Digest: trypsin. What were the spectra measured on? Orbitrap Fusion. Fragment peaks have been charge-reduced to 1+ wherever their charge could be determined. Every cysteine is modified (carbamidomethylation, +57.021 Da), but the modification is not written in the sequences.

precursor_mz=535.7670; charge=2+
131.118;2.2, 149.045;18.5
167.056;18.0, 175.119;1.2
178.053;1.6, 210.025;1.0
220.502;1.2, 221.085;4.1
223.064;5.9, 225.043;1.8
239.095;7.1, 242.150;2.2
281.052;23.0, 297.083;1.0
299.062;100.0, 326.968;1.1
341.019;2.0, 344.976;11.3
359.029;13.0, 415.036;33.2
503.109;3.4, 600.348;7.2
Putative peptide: GQGYLFTER
Confidence: 0.60
Marked peaks: 175.119 y1